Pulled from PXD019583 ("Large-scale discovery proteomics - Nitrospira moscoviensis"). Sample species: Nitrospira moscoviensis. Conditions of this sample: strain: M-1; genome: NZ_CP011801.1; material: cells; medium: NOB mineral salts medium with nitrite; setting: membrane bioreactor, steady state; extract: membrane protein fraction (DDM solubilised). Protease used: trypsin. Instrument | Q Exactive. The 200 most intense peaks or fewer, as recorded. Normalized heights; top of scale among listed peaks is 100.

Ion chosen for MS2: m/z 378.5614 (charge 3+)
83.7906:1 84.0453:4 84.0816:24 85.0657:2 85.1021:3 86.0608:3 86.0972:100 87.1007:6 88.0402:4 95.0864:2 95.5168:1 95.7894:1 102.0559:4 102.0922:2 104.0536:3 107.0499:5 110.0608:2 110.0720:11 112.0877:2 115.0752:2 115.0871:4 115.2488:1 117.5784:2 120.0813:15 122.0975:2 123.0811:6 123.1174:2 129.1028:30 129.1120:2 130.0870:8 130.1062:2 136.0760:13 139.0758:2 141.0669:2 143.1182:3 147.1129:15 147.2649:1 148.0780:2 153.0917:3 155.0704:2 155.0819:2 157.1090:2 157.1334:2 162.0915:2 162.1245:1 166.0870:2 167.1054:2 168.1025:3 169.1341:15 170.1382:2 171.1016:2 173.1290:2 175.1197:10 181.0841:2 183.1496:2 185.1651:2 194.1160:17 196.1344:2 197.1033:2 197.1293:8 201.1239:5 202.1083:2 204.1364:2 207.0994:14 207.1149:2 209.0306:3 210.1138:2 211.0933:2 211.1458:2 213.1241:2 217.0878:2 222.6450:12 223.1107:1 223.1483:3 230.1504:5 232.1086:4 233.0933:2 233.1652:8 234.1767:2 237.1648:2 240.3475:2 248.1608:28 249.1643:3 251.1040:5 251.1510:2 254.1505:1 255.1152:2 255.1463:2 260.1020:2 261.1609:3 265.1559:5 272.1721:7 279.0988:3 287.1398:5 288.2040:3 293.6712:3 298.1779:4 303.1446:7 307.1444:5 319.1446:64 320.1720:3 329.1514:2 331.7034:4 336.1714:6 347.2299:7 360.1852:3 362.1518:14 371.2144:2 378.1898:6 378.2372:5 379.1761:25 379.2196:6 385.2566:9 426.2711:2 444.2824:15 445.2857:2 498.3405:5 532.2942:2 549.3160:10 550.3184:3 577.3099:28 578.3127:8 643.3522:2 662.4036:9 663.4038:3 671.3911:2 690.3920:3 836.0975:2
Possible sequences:
  YRISGIPVTK - 0.99
Precursor mass error: +1.7 ppm
Share of listed intensity explained: 45%
Bond coverage: 6 of 9
Peak annotations: 86.0972 [imm L/I], 129.1028 [y1-H2O], 577.3099 [b5], 248.1608 [y2], 84.0816 [imm K-NH3], 147.1129 [y1], 444.2824 [y4], 136.0760 [imm Y], 222.6450 [y4++], 549.3160 [a5], 662.4036 [a6], 578.3127 [b5 13C], 130.0870 [y1-NH3], 303.1446 [b2-NH3], 347.2299 [y3], 272.1721 [y8+++], 87.1007 [imm L/I 13C], 230.1504 [y2-H2O], 298.1779 [internal PVT], 663.4038 [a6 13C], 320.1720 [b2], 550.3184 [a5 13C], 690.3920 [b6], 223.1483 [y4++ 13C], 249.1643 [y2 13C], 129.1120 [imm R], 445.2857 [y4 13C], 426.2711 [y4-H2O], 112.0877 [imm R-NH3], 130.1062 [y1-H2O 13C]